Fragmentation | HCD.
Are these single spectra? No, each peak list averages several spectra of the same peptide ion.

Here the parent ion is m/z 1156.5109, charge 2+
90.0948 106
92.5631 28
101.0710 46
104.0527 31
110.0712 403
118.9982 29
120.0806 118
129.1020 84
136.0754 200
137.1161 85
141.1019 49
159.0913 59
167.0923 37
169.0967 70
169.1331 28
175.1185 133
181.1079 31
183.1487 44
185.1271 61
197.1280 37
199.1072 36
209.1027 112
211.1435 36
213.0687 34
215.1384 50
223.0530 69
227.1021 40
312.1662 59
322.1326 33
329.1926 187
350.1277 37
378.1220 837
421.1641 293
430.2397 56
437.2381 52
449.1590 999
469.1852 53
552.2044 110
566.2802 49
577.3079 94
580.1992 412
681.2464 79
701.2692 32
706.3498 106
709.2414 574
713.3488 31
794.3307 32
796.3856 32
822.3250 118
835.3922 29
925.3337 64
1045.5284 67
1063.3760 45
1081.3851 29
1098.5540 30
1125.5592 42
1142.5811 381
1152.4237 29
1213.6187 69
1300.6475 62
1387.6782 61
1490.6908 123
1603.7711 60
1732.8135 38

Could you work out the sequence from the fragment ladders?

Precursor neutral mass is 2311.007 Da (m/z 1156.5109, charge state 2+).

y ladder as read from the C-terminus, with water plus a proton (19.018) as the base:
y1 175.1185: +156.1007 = R
y3 329.1926: +154.0741 = a gap, perhaps G + P
y4 430.2397: +101.0471 = T
y5 577.3079: +147.0682 = F
y6 706.3498: +129.0419 = E
y7 835.3922: +129.0424 = E
y9 1045.5284: +210.1362 = a gap, perhaps L/I + P
y10 1142.5811: +97.0527 = P
y11 1213.6187: +71.0376 = A
y12 1300.6475: +87.0288 = S
y13 1387.6782: +87.0307 = S
y14 1490.6908: +103.0126 = C
y15 1603.7711: +113.0803 = L/I
y16 1732.8135: +129.0424 = E
Mass difference, last y ion to MH+: 579.20 = an open gap

The b-ion series, read from the N-terminus, with a start of 1.007 (one proton):
b 378.1220: +377.1147 = an open gap
b 449.1590: +71.0370 = A
b 580.1992: +131.0402 = M
b 709.2414: +129.0422 = E
b 822.3250: +113.0836 = L/I
b 925.3337: +103.0087 = C

Partial sequence: [377.1147]AMELCSSAP[210.1362]EEFT[154.0741]R. Any L could be I.

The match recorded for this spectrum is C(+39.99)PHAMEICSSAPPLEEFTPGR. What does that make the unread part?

Gap 377.1147 -> C(+39.99)PH (377.116)
Gap 210.1362 -> PL (210.137)
Gap 154.0741 -> PG (154.074)
The whole peptide comes to 2311.007 Da, against 2311.007 measured.

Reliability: firm
Fragment assignments:
  104.0527 imm(M)
  110.0712 imm(H)
  120.0806 imm(F)
  141.1019 internal-AP-CO
  169.0967 internal-AP
  175.1185 y1
  181.1079 internal-HA-CO
  183.1487 internal-PL-CO
  199.1072 internal-TP
  209.1027 internal-HA
  211.1435 internal-PL
  213.0687 a2
  223.0530 b2-H2O
  312.1662 y3-NH3
  329.1926 y3
  350.1277 a3
  378.1220 b3
  421.1641 a4
  430.2397 y4
  437.2381 internal-PPLE
  449.1590 b4
  469.1852 internal-HAME
  552.2044 a5
  566.2802 internal-PPLEE
  577.3079 y5
  580.1992 b5
  681.2464 a6
  706.3498 y6
  709.2414 b6
  713.3488 internal-PPLEEF
  794.3307 a7
  822.3250 b7
  835.3922 y7
  925.3337 b8
  1045.5284 y9
  1081.3851 b10-H2O
  1125.5592 y10-NH3
  1142.5811 y10
  1152.4237 b11-H2O
  1213.6187 y11
  1300.6475 y12
  1387.6782 y13
  1490.6908 y14
  1603.7711 y15
  1732.8135 y16